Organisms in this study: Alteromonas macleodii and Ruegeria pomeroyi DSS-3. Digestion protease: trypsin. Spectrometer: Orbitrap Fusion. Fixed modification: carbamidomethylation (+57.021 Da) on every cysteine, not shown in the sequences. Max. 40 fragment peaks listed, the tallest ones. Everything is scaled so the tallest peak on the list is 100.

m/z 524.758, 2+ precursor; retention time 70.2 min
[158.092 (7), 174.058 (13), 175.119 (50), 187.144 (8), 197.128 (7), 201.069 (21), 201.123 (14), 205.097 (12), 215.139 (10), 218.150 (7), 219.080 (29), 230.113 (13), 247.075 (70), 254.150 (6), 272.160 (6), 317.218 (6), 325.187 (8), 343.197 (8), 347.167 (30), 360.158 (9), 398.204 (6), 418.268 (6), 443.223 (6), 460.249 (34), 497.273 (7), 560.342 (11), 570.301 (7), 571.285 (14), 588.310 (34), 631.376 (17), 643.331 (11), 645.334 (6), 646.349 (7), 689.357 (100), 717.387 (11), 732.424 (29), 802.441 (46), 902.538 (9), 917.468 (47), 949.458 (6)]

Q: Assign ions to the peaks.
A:
y1 175.119
y3 347.167
y4 460.249
y5 588.310
y6 689.357
y7 802.441
y8 917.468
b2 247.075
b3 360.158
y1-17 158.092
y4-17 443.223
y5-18 570.301
y5-17 571.285
a2 219.080
IT-28 internal 187.144
IT-18 internal 197.128
IT internal 215.139
TQ internal 230.113
ITQ-18 internal 325.187
ITQ internal 343.197

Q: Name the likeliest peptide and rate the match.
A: MDITQLGDR [99%]

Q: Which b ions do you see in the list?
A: b2 and b3.

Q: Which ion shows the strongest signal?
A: m/z 689.357 is identified as y6, representing the last 6 residues (TQLGDR), charge 1+.